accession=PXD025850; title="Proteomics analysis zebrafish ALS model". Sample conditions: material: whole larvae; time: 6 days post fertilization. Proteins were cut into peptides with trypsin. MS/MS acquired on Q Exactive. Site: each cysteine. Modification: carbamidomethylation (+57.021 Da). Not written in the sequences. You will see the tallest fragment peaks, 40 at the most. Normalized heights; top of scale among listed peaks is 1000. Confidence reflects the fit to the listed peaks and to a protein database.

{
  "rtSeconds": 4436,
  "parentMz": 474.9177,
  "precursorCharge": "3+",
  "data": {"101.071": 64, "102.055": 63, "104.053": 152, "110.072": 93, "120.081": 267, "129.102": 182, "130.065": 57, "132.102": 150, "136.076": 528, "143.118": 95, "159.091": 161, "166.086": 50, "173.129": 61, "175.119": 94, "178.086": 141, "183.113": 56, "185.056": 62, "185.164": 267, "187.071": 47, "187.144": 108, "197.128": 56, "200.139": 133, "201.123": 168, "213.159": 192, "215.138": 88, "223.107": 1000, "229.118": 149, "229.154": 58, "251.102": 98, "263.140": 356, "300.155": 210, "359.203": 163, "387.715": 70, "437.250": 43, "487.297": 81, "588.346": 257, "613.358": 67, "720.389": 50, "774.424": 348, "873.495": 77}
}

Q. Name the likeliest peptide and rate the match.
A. SYADLVWTKPSR, 99%

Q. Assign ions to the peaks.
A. 223.107 is a2+; 136.076 is immonium Y; 774.424 is y6+; 185.164 is int LV-CO; 588.346 is y5+; 300.155 is int ADL; 213.159 is int LV; 201.123 is int DL-CO; 359.203 is y3+; 159.091 is immonium W; 229.118 is int DL; 251.102 is b2+; 175.119 is y1+; 487.297 is y4+; 873.495 is y7+; 387.715 is y6++; 187.071 is int AD; 437.250 is y7++

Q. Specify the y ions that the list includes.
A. y1, y3, y4, y5, y6 and y7.